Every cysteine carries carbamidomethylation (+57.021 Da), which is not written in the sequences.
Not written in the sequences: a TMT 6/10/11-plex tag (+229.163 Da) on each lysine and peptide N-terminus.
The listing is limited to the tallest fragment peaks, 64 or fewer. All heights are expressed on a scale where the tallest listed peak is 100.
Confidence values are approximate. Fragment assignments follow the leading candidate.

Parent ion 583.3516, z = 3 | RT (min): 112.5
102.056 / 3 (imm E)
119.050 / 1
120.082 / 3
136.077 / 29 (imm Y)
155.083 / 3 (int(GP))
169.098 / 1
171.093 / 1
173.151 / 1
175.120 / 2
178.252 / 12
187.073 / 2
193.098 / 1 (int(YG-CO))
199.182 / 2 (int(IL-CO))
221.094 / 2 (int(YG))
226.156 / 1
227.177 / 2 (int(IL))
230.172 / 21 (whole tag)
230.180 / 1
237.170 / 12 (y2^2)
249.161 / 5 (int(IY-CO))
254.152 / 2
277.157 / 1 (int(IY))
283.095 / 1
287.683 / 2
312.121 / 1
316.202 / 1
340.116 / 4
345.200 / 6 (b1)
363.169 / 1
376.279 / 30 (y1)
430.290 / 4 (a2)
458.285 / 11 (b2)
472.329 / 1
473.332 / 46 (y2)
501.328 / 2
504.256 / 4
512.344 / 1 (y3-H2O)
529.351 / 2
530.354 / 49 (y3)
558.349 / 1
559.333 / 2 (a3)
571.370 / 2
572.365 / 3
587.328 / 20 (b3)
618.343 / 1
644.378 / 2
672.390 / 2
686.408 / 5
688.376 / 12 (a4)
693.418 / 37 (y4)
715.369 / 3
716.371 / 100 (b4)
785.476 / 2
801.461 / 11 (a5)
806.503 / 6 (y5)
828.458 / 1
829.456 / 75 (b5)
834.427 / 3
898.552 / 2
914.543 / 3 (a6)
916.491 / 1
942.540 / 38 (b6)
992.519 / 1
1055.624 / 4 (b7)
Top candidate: DIEEILIYGPK
Match confidence: confident
Mods: only the fixed ones; Formula: C76[13C]8H136N14[15N]2O23; Precursor error: +8.9 ppm; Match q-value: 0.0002; Measured neutral mass: 1747.033 Da; Order taken from the database: none

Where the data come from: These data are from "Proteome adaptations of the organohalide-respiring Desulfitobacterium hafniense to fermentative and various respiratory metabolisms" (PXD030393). Organism: Desulfitobacterium hafniense DCB-2. Recorded for this sample: strain: DCB-2; material: cells; extract: OFF-Gel peptide fraction; fraction: 01. Proteins were cut into peptides with trypsin. MS instrument: Orbitrap Fusion Lumos | fragmentation: HCD.